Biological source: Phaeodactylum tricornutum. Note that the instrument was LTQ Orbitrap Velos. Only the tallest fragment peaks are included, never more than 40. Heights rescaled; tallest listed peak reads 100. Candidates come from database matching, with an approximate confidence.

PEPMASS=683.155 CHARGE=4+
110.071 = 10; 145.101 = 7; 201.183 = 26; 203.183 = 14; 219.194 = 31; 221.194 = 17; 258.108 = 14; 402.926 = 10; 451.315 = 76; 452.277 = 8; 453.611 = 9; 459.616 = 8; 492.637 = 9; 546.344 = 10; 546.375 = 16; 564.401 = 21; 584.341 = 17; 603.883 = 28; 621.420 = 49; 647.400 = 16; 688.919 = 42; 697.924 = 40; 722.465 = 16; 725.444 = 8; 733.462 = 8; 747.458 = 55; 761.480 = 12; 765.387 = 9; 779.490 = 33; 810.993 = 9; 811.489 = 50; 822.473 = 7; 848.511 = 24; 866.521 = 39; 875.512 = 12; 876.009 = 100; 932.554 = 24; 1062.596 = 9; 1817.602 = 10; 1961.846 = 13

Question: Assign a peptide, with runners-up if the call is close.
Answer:
1) [iTRAQ8plex]-GALLK[iTRAQ8plex]DSTVQELSGTGLK[iTRAQ8plex] [0.99]

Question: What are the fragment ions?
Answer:
* 258.108 = QE internal
* 451.315 = y1
* 546.375 = b5++
* 564.401 = y2
* 603.883 = b6++
* 621.420 = y3
* 647.400 = b7++
* 688.919 = b8-H2O++
* 697.924 = b8++
* 722.465 = y4
* 747.458 = b9++
* 761.480 = y5-H2O
* 779.490 = y5
* 811.489 = b10++
* 848.511 = y6-H2O
* 866.521 = y6
* 876.009 = b11++
* 932.554 = b12++

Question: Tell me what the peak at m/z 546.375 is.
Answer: You are looking at b5++ at m/z 546.375, which corresponds to the first 5 residues (GALLK), charge 2+.

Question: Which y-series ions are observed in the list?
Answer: y1, y2, y3, y4, y5 and y6.